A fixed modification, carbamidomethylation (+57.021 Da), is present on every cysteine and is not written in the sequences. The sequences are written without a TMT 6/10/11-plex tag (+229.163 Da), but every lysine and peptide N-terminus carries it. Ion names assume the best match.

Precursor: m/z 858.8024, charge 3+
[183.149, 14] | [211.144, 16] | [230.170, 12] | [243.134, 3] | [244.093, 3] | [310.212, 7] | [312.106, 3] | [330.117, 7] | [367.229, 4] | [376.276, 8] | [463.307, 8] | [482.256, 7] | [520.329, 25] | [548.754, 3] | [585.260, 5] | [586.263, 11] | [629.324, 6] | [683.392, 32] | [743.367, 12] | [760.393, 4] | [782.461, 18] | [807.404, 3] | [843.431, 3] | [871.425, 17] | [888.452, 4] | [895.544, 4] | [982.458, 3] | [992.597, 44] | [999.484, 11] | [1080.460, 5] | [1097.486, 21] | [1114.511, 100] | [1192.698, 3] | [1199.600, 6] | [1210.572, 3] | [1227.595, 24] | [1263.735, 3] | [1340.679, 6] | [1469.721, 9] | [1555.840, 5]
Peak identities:
  376.28 y1 +K
  463.31 y2 +S
  520.33 y3 +G
  683.39 y4 +Y
  782.46 y5 +V
  895.54 y6 +I
  992.60 y7 +P
  367.23 b1 +H
  482.26 b2 +D
  629.32 b3 +F
  743.37 b4 +N
  871.43 b5 +Q
  999.48 b6 +Q
  1114.51 b7 +D
  1227.60 b8 +L
  1340.68 b9 +I
  1469.72 b10 +E
  982.46 b6-NH3
  1097.49 b7-NH3
  548.75 b7-H2O²⁺
  1210.57 b8-NH3
  843.43 a5
  1199.60 a8
  183.15 internal IP-CO
  211.14 internal IP
  243.13 internal IE
  244.09 internal QD
  310.21 internal PIV
  230.17 whole tag
Match: HDFNQQDLIEIPIVYGSK (very strong)
Mods: only the fixed ones; Theoretical neutral mass: 2573.3895 Da; Precursor error: -1.6 ppm; Share of listed intensity explained: 90%; Bond coverage: 17 of 17; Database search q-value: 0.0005; Order not shown by the fragments: none

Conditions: The sample was obtained from Staphylococcus aureus. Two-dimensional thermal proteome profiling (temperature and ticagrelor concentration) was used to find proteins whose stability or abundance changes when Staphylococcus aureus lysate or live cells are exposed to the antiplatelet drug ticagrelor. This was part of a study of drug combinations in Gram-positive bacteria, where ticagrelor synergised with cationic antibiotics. Digest: trypsin. Which instrument? Q Exactive.